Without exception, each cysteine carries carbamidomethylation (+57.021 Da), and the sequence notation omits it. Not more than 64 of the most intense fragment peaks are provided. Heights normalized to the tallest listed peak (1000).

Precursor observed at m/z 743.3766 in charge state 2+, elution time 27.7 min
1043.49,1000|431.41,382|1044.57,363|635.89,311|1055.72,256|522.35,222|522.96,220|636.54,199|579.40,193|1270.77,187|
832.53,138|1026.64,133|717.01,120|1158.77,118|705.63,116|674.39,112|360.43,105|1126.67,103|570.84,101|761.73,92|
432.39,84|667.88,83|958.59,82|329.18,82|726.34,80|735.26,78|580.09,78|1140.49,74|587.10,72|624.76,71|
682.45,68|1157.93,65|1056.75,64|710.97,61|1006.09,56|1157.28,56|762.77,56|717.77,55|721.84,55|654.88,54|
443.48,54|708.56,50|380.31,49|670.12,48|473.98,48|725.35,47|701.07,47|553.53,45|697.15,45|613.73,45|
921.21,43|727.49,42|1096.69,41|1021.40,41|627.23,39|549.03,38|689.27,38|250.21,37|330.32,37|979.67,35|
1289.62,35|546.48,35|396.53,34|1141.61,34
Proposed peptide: SQLNPNASKDAQGR, 0.99
Modified residues: none
Formula: C59H100N22O23
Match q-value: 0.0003
Protein: Inosine-5'-monophosphate dehydrogenase (guaB, A0A8G2MLJ6)
Organism: Rhizobium leguminosarum
Stretches of unproven order: S1-Q2, Q12-R14
Fragment annotation:
b3: 329.18
y3: 360.43
y4: 431.41
y4 M+1: 432.39
b4: 443.48
y9^2+: 473.98
b5-H2O or y10^2+: 522.35
y5: 546.48
y11^2+: 579.40
y12^2+: 635.89
y6: 674.39
b7-NH3: 708.56
b7: 725.35
y7: 761.73
y7 M+1: 762.77
y8: 832.53
y10-NH3: 1026.64
y10: 1043.49
y10 M+1: 1044.57
b10: 1055.72
b10 M+1: 1056.75
b11: 1126.67
y12: 1270.77

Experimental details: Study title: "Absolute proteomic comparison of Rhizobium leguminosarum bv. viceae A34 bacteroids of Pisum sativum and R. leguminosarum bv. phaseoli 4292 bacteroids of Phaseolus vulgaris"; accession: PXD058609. Sample conditions: material: root nodule bacteroids. The digest was prepared with trypsin. Peptides were fragmented with CID and the spectra were recorded on LTQ Orbitrap. Expect fragment mass errors of up to 0.5 m/z.